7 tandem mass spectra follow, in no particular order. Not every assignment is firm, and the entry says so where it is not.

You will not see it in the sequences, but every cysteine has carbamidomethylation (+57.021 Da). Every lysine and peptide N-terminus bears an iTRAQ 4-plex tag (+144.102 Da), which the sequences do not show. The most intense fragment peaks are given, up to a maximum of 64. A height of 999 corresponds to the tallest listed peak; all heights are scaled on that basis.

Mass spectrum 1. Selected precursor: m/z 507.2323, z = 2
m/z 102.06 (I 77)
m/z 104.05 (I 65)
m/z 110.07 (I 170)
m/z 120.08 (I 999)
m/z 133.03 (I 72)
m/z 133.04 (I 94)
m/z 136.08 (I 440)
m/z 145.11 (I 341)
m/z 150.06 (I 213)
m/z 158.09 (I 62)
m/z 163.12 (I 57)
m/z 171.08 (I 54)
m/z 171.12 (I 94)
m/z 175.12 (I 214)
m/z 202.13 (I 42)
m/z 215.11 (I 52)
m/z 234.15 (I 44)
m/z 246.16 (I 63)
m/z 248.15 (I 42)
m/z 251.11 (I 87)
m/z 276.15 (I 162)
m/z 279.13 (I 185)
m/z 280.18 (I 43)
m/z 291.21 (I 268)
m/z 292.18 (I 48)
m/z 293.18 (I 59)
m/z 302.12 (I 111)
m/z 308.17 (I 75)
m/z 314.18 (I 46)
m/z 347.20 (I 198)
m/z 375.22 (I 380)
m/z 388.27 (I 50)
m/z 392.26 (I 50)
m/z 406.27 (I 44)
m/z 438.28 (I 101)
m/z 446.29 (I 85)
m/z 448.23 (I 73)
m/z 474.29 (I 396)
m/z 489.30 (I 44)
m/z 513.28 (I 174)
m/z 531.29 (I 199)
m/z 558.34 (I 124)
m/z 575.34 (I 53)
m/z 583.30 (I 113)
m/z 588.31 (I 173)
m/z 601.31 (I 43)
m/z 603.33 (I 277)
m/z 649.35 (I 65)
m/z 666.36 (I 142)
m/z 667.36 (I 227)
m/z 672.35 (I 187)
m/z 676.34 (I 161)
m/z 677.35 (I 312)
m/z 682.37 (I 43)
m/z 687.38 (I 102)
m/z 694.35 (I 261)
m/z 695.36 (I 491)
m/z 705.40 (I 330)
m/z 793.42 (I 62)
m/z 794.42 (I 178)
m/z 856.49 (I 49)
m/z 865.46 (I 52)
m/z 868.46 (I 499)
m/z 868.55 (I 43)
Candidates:
  MVVECTM [high, 98%]
Modified residues: only the fixed ones; Elemental formula: C38[13C]3H72N9[15N]O13S3; Precursor error: -1.3 ppm; Intensity explained: 23%; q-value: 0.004; Peptide ends: one end was not made by the enzyme
Fragment annotation:
m/z 102.06 (I 77) "imm(E)"
m/z 104.05 (I 65) "imm(M)"
m/z 110.07 (I 170) "?"
m/z 120.08 (I 999) "?"
m/z 133.03 (I 72) "?"
m/z 133.04 (I 94) "imm(C(cam))"
m/z 136.08 (I 440) "?"
m/z 145.11 (I 341) "whole tag"
m/z 150.06 (I 213) "y1"
m/z 158.09 (I 62) "?"
m/z 163.12 (I 57) "?"
m/z 171.08 (I 54) "?"
m/z 171.12 (I 94) "?"
m/z 175.12 (I 214) "?"
m/z 202.13 (I 42) "?"
m/z 215.11 (I 52) "?"
m/z 234.15 (I 44) "?"
m/z 246.16 (I 63) "?"
m/z 248.15 (I 42) "a1"
m/z 251.11 (I 87) "y2"
m/z 276.15 (I 162) "b1"
m/z 279.13 (I 185) "?"
m/z 280.18 (I 43) "?"
m/z 291.21 (I 268) "?"
m/z 292.18 (I 48) "?"
m/z 293.18 (I 59) "?"
m/z 302.12 (I 111) "?"
m/z 308.17 (I 75) "?"
m/z 314.18 (I 46) "?"
m/z 347.20 (I 198) "?"
m/z 375.22 (I 380) "b2"
m/z 388.27 (I 50) "?"
m/z 392.26 (I 50) "?"
m/z 406.27 (I 44) "?"
m/z 438.28 (I 101) "?"
m/z 446.29 (I 85) "a3"
m/z 448.23 (I 73) "?"
m/z 474.29 (I 396) "b3"
m/z 489.30 (I 44) "?"
m/z 513.28 (I 174) "?"
m/z 531.29 (I 199) "?"
m/z 558.34 (I 124) "?"
m/z 575.34 (I 53) "a4"
m/z 583.30 (I 113) "?"
m/z 588.31 (I 173) "?"
m/z 601.31 (I 43) "?"
m/z 603.33 (I 277) "b4"
m/z 649.35 (I 65) "?"
m/z 666.36 (I 142) "?"
m/z 667.36 (I 227) "?"
m/z 672.35 (I 187) "?"
m/z 676.34 (I 161) "?"
m/z 677.35 (I 312) "?"
m/z 682.37 (I 43) "?"
m/z 687.38 (I 102) "?"
m/z 694.35 (I 261) "?"
m/z 695.36 (I 491) "?"
m/z 705.40 (I 330) "?"
m/z 793.42 (I 62) "?"
m/z 794.42 (I 178) "?"
m/z 856.49 (I 49) "?"
m/z 865.46 (I 52) "?"
m/z 868.46 (I 499) "?"
m/z 868.55 (I 43) "?"

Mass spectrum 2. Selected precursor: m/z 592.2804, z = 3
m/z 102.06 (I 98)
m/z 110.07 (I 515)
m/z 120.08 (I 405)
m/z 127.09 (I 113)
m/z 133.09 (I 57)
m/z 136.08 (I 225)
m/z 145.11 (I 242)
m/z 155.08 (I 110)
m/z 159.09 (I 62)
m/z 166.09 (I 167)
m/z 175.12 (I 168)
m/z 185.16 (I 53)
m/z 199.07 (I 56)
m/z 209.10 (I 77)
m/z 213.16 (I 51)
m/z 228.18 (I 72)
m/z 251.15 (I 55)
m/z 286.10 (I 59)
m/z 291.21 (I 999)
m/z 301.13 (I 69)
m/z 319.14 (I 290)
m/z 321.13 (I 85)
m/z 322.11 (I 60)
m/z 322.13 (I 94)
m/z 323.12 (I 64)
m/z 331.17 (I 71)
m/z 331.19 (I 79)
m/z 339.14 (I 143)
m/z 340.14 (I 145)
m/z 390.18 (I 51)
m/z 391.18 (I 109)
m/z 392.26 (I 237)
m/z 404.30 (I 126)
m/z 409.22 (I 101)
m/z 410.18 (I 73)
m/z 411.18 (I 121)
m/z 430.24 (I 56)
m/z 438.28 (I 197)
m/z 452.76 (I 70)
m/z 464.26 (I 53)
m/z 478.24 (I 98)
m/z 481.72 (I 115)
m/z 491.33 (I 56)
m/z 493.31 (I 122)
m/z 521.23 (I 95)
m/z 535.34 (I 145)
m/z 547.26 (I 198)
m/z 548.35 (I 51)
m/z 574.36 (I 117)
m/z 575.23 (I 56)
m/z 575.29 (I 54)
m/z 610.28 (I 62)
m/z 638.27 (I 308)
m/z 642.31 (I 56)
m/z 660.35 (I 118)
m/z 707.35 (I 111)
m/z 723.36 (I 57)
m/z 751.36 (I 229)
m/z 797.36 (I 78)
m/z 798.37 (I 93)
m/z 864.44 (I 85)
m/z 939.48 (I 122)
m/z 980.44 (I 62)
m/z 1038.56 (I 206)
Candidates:
  YTPSNESGAAASESLF [low, 60%]
Fragment annotation:
m/z 102.06 (I 98) "imm(E)"
m/z 110.07 (I 515) "?"
m/z 120.08 (I 405) "imm(F)"
m/z 127.09 (I 113) "?"
m/z 133.09 (I 57) "?"
m/z 136.08 (I 225) "imm(Y)"
m/z 145.11 (I 242) "whole tag"
m/z 155.08 (I 110) "?"
m/z 159.09 (I 62) "?"
m/z 166.09 (I 167) "y1"
m/z 175.12 (I 168) "?"
m/z 185.16 (I 53) "?"
m/z 199.07 (I 56) "?"
m/z 209.10 (I 77) "?"
m/z 213.16 (I 51) "?"
m/z 228.18 (I 72) "?"
m/z 251.15 (I 55) "?"
m/z 286.10 (I 59) "?"
m/z 291.21 (I 999) "?"
m/z 301.13 (I 69) "?"
m/z 319.14 (I 290) "?"
m/z 321.13 (I 85) "?"
m/z 322.11 (I 60) "?"
m/z 322.13 (I 94) "?"
m/z 323.12 (I 64) "?"
m/z 331.17 (I 71) "?"
m/z 331.19 (I 79) "?"
m/z 339.14 (I 143) "?"
m/z 340.14 (I 145) "?"
m/z 390.18 (I 51) "?"
m/z 391.18 (I 109) "?"
m/z 392.26 (I 237) "?"
m/z 404.30 (I 126) "?"
m/z 409.22 (I 101) "b2"
m/z 410.18 (I 73) "?"
m/z 411.18 (I 121) "?"
m/z 430.24 (I 56) "?"
m/z 438.28 (I 197) "?"
m/z 452.76 (I 70) "?"
m/z 464.26 (I 53) "?"
m/z 478.24 (I 98) "?"
m/z 481.72 (I 115) "?"
m/z 491.33 (I 56) "?"
m/z 493.31 (I 122) "?"
m/z 521.23 (I 95) "?"
m/z 535.34 (I 145) "?"
m/z 547.26 (I 198) "?"
m/z 548.35 (I 51) "?"
m/z 574.36 (I 117) "?"
m/z 575.23 (I 56) "?"
m/z 575.29 (I 54) "b4-H2O"
m/z 610.28 (I 62) "?"
m/z 638.27 (I 308) "?"
m/z 642.31 (I 56) "?"
m/z 660.35 (I 118) "?"
m/z 707.35 (I 111) "b5"
m/z 723.36 (I 57) "?"
m/z 751.36 (I 229) "?"
m/z 797.36 (I 78) "?"
m/z 798.37 (I 93) "?"
m/z 864.44 (I 85) "?"
m/z 939.48 (I 122) "?"
m/z 980.44 (I 62) "b8"
m/z 1038.56 (I 206) "?"

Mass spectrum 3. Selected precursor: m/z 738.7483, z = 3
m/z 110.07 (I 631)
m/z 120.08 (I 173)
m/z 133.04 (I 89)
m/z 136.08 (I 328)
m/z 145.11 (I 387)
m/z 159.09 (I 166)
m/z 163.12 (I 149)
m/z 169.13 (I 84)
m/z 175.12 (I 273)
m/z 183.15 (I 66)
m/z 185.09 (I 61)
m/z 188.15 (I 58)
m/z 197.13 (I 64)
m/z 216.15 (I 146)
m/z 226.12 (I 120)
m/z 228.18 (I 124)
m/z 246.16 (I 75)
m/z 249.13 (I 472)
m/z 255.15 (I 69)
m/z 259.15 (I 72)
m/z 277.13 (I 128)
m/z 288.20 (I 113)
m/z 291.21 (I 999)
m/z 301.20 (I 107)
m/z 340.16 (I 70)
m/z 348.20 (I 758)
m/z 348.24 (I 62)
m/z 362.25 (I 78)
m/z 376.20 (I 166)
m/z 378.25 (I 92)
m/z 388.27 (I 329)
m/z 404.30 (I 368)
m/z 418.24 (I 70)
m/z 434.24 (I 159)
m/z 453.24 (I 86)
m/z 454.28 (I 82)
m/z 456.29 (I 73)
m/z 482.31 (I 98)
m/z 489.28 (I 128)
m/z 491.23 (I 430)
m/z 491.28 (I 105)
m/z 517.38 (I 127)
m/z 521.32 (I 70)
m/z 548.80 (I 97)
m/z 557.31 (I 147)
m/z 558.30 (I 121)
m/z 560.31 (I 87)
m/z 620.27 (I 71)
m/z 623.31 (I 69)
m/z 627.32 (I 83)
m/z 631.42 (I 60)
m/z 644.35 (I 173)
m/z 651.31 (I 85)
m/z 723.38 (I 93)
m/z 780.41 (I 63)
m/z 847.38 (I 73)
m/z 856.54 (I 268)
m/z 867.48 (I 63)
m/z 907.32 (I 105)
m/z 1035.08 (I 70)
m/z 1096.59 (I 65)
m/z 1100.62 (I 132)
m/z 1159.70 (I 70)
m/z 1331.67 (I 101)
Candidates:
  RDIDVVRDPVEEELLK via the M+1 peak [medium, 80%]
Fragment annotation:
m/z 110.07 (I 631) "?"
m/z 120.08 (I 173) "?"
m/z 133.04 (I 89) "?"
m/z 136.08 (I 328) "?"
m/z 145.11 (I 387) "whole tag"
m/z 159.09 (I 166) "?"
m/z 163.12 (I 149) "?"
m/z 169.13 (I 84) "?"
m/z 175.12 (I 273) "?"
m/z 183.15 (I 66) "?"
m/z 185.09 (I 61) "?"
m/z 188.15 (I 58) "?"
m/z 197.13 (I 64) "?"
m/z 216.15 (I 146) "?"
m/z 226.12 (I 120) "?"
m/z 228.18 (I 124) "?"
m/z 246.16 (I 75) "?"
m/z 249.13 (I 472) "?"
m/z 255.15 (I 69) "?"
m/z 259.15 (I 72) "?"
m/z 277.13 (I 128) "?"
m/z 288.20 (I 113) "?"
m/z 291.21 (I 999) "y1"
m/z 301.20 (I 107) "?"
m/z 340.16 (I 70) "?"
m/z 348.20 (I 758) "?"
m/z 348.24 (I 62) "?"
m/z 362.25 (I 78) "?"
m/z 376.20 (I 166) "?"
m/z 378.25 (I 92) "?"
m/z 388.27 (I 329) "?"
m/z 404.30 (I 368) "y2"
m/z 418.24 (I 70) "?"
m/z 434.24 (I 159) "?"
m/z 453.24 (I 86) "?"
m/z 454.28 (I 82) "?"
m/z 456.29 (I 73) "?"
m/z 482.31 (I 98) "?"
m/z 489.28 (I 128) "?"
m/z 491.23 (I 430) "?"
m/z 491.28 (I 105) "b7-NH3²⁺"
m/z 517.38 (I 127) "y3"
m/z 521.32 (I 70) "?"
m/z 548.80 (I 97) "b8-NH3²⁺"
m/z 557.31 (I 147) "b8²⁺"
m/z 558.30 (I 121) "?"
m/z 560.31 (I 87) "?"
m/z 620.27 (I 71) "?"
m/z 623.31 (I 69) "?"
m/z 627.32 (I 83) "b4-NH3"
m/z 631.42 (I 60) "?"
m/z 644.35 (I 173) "b4"
m/z 651.31 (I 85) "?"
m/z 723.38 (I 93) "?"
m/z 780.41 (I 63) "?"
m/z 847.38 (I 73) "?"
m/z 856.54 (I 268) "?"
m/z 867.48 (I 63) "?"
m/z 907.32 (I 105) "?"
m/z 1035.08 (I 70) "?"
m/z 1096.59 (I 65) "b8-NH3"
m/z 1100.62 (I 132) "?"
m/z 1159.70 (I 70) "?"
m/z 1331.67 (I 101) "?"

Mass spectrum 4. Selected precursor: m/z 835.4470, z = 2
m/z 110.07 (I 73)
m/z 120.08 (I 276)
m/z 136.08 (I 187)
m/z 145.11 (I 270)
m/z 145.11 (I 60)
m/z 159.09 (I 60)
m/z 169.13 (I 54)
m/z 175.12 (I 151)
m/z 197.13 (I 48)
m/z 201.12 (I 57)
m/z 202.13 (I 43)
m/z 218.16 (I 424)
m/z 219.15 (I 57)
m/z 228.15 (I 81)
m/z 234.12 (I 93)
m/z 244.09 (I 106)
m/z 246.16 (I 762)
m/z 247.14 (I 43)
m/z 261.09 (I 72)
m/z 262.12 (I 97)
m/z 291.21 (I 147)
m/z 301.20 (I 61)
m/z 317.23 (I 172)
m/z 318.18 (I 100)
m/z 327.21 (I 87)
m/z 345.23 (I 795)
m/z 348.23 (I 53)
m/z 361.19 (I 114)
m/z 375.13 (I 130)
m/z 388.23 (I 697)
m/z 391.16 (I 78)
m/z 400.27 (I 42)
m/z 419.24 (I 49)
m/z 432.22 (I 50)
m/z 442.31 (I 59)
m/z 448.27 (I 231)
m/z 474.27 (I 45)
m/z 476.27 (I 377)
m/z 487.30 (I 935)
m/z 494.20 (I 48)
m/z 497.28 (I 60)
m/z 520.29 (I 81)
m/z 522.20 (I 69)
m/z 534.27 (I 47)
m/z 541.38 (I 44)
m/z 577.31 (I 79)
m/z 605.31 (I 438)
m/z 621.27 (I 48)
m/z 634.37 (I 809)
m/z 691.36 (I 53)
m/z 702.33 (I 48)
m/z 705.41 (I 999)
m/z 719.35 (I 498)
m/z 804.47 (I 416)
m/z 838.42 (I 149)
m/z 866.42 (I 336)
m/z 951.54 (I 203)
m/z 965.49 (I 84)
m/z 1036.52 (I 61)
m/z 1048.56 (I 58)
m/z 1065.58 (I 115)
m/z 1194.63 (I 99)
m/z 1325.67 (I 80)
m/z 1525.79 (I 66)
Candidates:
  TVMENFVAFVD(-h2o)K [fairly high, 90%]
Modified residues: dehydration on D11; Elemental formula: C72[13C]6H120N16[15N]2O20S; Precursor error: +0.3 ppm; Intensity explained: 88%; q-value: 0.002
Fragment annotation:
m/z 110.07 (I 73) "?"
m/z 120.08 (I 276) "imm(F)"
m/z 136.08 (I 187) "?"
m/z 145.11 (I 270) "whole tag"
m/z 145.11 (I 60) "?"
m/z 159.09 (I 60) "?"
m/z 169.13 (I 54) "?"
m/z 175.12 (I 151) "?"
m/z 197.13 (I 48) "?"
m/z 201.12 (I 57) "?"
m/z 202.13 (I 43) "?"
m/z 218.16 (I 424) "a1"
m/z 219.15 (I 57) "internal FV-CO"
m/z 228.15 (I 81) "?"
m/z 234.12 (I 93) "internal NF-CO"
m/z 244.09 (I 106) "internal EN"
m/z 246.16 (I 762) "b1"
m/z 247.14 (I 43) "internal FV"
m/z 261.09 (I 72) "internal ME"
m/z 262.12 (I 97) "internal NF"
m/z 291.21 (I 147) "y1"
m/z 301.20 (I 61) "?"
m/z 317.23 (I 172) "a2"
m/z 318.18 (I 100) "internal FVA"
m/z 327.21 (I 87) "b2-H2O"
m/z 345.23 (I 795) "b2"
m/z 348.23 (I 53) "?"
m/z 361.19 (I 114) "internal NFV"
m/z 375.13 (I 130) "internal MEN"
m/z 388.23 (I 697) "y2"
m/z 391.16 (I 78) "internal ENF"
m/z 400.27 (I 42) "?"
m/z 419.24 (I 49) "?"
m/z 432.22 (I 50) "internal NFVA"
m/z 442.31 (I 59) "?"
m/z 448.27 (I 231) "a3"
m/z 474.27 (I 45) "?"
m/z 476.27 (I 377) "b3"
m/z 487.30 (I 935) "y3"
m/z 494.20 (I 48) "?"
m/z 497.28 (I 60) "?"
m/z 520.29 (I 81) "?"
m/z 522.20 (I 69) "internal MENF"
m/z 534.27 (I 47) "?"
m/z 541.38 (I 44) "?"
m/z 577.31 (I 79) "a4"
m/z 605.31 (I 438) "b4"
m/z 621.27 (I 48) "?"
m/z 634.37 (I 809) "y4"
m/z 691.36 (I 53) "a5"
m/z 702.33 (I 48) "b5-NH3"
m/z 705.41 (I 999) "y5"
m/z 719.35 (I 498) "b5"
m/z 804.47 (I 416) "y6"
m/z 838.42 (I 149) "a6"
m/z 866.42 (I 336) "b6"
m/z 951.54 (I 203) "y7"
m/z 965.49 (I 84) "b7"
m/z 1036.52 (I 61) "b8"
m/z 1048.56 (I 58) "y8-NH3"
m/z 1065.58 (I 115) "y8"
m/z 1194.63 (I 99) "y9"
m/z 1325.67 (I 80) "y10"
m/z 1525.79 (I 66) "?"

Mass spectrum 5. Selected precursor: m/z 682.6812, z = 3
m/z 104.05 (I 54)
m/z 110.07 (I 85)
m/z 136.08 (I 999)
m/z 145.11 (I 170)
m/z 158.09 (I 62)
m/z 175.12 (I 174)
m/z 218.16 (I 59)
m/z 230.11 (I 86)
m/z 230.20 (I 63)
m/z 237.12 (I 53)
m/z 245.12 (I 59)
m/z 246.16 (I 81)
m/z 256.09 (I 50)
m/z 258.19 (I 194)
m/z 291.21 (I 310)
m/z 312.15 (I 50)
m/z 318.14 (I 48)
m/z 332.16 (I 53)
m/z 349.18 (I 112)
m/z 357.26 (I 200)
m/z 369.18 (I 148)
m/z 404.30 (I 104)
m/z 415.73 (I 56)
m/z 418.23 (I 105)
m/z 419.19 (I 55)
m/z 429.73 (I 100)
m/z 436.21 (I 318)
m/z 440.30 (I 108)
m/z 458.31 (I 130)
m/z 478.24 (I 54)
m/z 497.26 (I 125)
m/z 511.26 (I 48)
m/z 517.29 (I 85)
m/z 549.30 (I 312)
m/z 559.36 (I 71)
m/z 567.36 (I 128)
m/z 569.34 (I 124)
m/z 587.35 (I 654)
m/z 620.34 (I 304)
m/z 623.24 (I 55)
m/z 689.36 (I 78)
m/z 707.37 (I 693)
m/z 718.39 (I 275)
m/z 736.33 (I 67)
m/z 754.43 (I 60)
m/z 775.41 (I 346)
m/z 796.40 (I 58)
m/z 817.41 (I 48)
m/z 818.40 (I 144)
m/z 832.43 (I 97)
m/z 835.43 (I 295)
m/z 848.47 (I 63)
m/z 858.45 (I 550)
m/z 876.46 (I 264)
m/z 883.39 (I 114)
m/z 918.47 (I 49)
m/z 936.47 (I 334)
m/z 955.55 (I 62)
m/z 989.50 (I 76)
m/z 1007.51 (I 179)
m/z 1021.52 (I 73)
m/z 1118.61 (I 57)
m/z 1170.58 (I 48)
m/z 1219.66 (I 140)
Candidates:
  LVTEMGTYATQSALSSSR [high, 99%]
Modified residues: only the fixed ones; Elemental formula: C83[13C]3H144N23[15N]O31S; Precursor error: -0.2 ppm; Intensity explained: 75%; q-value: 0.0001
Fragment annotation:
m/z 104.05 (I 54) "imm(M)"
m/z 110.07 (I 85) "?"
m/z 136.08 (I 999) "imm(Y)"
m/z 145.11 (I 170) "whole tag"
m/z 158.09 (I 62) "y1-NH3"
m/z 175.12 (I 174) "y1"
m/z 218.16 (I 59) "?"
m/z 230.11 (I 86) "internal TQ"
m/z 230.20 (I 63) "a1"
m/z 237.12 (I 53) "?"
m/z 245.12 (I 59) "y2-NH3"
m/z 246.16 (I 81) "?"
m/z 256.09 (I 50) "?"
m/z 258.19 (I 194) "b1"
m/z 291.21 (I 310) "?"
m/z 312.15 (I 50) "?"
m/z 318.14 (I 48) "?"
m/z 332.16 (I 53) "y3-NH3"
m/z 349.18 (I 112) "y3"
m/z 357.26 (I 200) "b2"
m/z 369.18 (I 148) "?"
m/z 404.30 (I 104) "?"
m/z 415.73 (I 56) "?"
m/z 418.23 (I 105) "?"
m/z 419.19 (I 55) "y4-NH3"
m/z 429.73 (I 100) "?"
m/z 436.21 (I 318) "y4"
m/z 440.30 (I 108) "b3-H2O"
m/z 458.31 (I 130) "b3"
m/z 478.24 (I 54) "?"
m/z 497.26 (I 125) "?"
m/z 511.26 (I 48) "?"
m/z 517.29 (I 85) "?"
m/z 549.30 (I 312) "y5"
m/z 559.36 (I 71) "a4"
m/z 567.36 (I 128) "?"
m/z 569.34 (I 124) "?"
m/z 587.35 (I 654) "b4"
m/z 620.34 (I 304) "y6"
m/z 623.24 (I 55) "?"
m/z 689.36 (I 78) "y7-H2O"
m/z 707.37 (I 693) "y7"
m/z 718.39 (I 275) "b5"
m/z 736.33 (I 67) "?"
m/z 754.43 (I 60) "?"
m/z 775.41 (I 346) "b6"
m/z 796.40 (I 58) "?"
m/z 817.41 (I 48) "y8-H2O"
m/z 818.40 (I 144) "y8-NH3"
m/z 832.43 (I 97) "?"
m/z 835.43 (I 295) "y8"
m/z 848.47 (I 63) "a7"
m/z 858.45 (I 550) "b7-H2O"
m/z 876.46 (I 264) "b7"
m/z 883.39 (I 114) "?"
m/z 918.47 (I 49) "y9-H2O"
m/z 936.47 (I 334) "y9"
m/z 955.55 (I 62) "?"
m/z 989.50 (I 76) "y10-H2O"
m/z 1007.51 (I 179) "y10"
m/z 1021.52 (I 73) "b8-H2O"
m/z 1118.61 (I 57) "?"
m/z 1170.58 (I 48) "y11"
m/z 1219.66 (I 140) "?"

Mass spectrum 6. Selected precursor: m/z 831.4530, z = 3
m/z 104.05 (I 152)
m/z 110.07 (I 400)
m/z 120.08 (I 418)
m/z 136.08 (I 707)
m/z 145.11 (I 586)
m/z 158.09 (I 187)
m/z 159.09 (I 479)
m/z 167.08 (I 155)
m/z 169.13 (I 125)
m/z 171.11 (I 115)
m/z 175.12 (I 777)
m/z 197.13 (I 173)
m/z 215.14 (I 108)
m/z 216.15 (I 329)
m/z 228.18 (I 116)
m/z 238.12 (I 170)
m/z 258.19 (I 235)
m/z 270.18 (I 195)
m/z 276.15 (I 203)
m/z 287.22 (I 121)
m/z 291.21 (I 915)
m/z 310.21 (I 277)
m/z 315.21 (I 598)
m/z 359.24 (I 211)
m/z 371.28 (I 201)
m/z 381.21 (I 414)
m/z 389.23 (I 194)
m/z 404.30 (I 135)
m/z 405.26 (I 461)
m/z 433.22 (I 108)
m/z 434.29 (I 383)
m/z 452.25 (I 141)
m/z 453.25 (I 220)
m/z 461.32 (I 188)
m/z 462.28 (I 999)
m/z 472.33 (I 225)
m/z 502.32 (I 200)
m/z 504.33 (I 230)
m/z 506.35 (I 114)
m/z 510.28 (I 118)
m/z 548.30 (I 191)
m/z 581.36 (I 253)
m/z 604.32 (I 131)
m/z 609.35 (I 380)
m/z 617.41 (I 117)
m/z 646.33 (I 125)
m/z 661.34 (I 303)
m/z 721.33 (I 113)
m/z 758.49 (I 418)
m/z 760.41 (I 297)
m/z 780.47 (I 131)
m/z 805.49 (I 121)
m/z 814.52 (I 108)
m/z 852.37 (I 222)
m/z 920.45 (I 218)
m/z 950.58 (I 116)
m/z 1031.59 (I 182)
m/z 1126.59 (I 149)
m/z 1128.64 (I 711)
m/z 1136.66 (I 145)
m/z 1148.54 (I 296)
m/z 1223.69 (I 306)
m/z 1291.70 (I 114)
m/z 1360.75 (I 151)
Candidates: no reliable match

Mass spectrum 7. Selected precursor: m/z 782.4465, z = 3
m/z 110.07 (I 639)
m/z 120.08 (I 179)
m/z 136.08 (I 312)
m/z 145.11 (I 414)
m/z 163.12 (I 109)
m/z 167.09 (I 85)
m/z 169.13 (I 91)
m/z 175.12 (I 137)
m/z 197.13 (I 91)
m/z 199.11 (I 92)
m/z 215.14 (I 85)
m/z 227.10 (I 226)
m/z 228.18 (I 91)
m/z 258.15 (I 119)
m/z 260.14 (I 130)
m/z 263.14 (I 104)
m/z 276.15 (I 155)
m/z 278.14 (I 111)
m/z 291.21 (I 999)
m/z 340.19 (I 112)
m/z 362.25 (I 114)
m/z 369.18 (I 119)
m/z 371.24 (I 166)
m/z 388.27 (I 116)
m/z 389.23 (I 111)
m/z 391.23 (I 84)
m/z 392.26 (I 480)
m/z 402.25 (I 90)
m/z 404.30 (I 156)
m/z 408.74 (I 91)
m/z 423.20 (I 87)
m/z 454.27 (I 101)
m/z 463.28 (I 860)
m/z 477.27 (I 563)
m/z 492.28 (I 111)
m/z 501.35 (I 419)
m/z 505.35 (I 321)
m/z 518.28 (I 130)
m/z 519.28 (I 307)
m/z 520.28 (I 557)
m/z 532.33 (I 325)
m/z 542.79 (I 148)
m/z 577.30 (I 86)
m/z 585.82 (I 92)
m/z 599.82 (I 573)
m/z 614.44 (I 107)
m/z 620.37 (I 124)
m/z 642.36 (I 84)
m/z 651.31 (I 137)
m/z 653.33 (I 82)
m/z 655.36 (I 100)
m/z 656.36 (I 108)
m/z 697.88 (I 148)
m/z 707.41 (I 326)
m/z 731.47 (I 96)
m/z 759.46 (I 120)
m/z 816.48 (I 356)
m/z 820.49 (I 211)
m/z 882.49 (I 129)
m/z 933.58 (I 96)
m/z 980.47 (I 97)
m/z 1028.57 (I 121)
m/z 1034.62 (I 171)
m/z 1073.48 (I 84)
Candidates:
  KN(deam)GGLGHMNITLLSDITK [high, 98%]
Modified residues: deamidation on N2; Elemental formula: C94[13C]9H177N26[15N]3O30S; Precursor error: +1.1 ppm; Intensity explained: 50%; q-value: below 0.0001
Fragment annotation:
m/z 110.07 (I 639) "imm(H)"
m/z 120.08 (I 179) "?"
m/z 136.08 (I 312) "?"
m/z 145.11 (I 414) "whole tag"
m/z 163.12 (I 109) "?"
m/z 167.09 (I 85) "?"
m/z 169.13 (I 91) "?"
m/z 175.12 (I 137) "?"
m/z 197.13 (I 91) "internal IT-H2O"
m/z 199.11 (I 92) "?"
m/z 215.14 (I 85) "internal IT"
m/z 227.10 (I 226) "?"
m/z 228.18 (I 91) "?"
m/z 258.15 (I 119) "b2-NH3²⁺"
m/z 260.14 (I 130) "?"
m/z 263.14 (I 104) "?"
m/z 276.15 (I 155) "?"
m/z 278.14 (I 111) "?"
m/z 291.21 (I 999) "y1"
m/z 340.19 (I 112) "?"
m/z 362.25 (I 114) "?"
m/z 369.18 (I 119) "?"
m/z 371.24 (I 166) "?"
m/z 388.27 (I 116) "?"
m/z 389.23 (I 111) "?"
m/z 391.23 (I 84) "?"
m/z 392.26 (I 480) "y2"
m/z 402.25 (I 90) "?"
m/z 404.30 (I 156) "?"
m/z 408.74 (I 91) "b6²⁺"
m/z 423.20 (I 87) "?"
m/z 454.27 (I 101) "?"
m/z 463.28 (I 860) "?"
m/z 477.27 (I 563) "b7²⁺"
m/z 492.28 (I 111) "?"
m/z 501.35 (I 419) "?"
m/z 505.35 (I 321) "y3"
m/z 518.28 (I 130) "?"
m/z 519.28 (I 307) "?"
m/z 520.28 (I 557) "?"
m/z 532.33 (I 325) "b2"
m/z 542.79 (I 148) "b8²⁺"
m/z 577.30 (I 86) "?"
m/z 585.82 (I 92) "?"
m/z 599.82 (I 573) "b9²⁺"
m/z 614.44 (I 107) "?"
m/z 620.37 (I 124) "y4"
m/z 642.36 (I 84) "?"
m/z 651.31 (I 137) "?"
m/z 653.33 (I 82) "?"
m/z 655.36 (I 100) "?"
m/z 656.36 (I 108) "b10²⁺"
m/z 697.88 (I 148) "b11-H2O²⁺"
m/z 707.41 (I 326) "y5"
m/z 731.47 (I 96) "a5"
m/z 759.46 (I 120) "b5"
m/z 816.48 (I 356) "b6"
m/z 820.49 (I 211) "y6"
m/z 882.49 (I 129) "?"
m/z 933.58 (I 96) "y7"
m/z 980.47 (I 97) "?"
m/z 1028.57 (I 121) "?"
m/z 1034.62 (I 171) "y8"
m/z 1073.48 (I 84) "?"

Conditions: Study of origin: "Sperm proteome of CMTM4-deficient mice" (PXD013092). Sample source (organism): Mus musculus. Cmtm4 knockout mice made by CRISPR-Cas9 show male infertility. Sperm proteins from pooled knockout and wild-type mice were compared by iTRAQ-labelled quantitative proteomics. Recorded for this sample: material: sperm; itraq mix: Cmtm4 knockout and wild type. Digestion enzyme: trypsin. Source instrument: Q Exactive.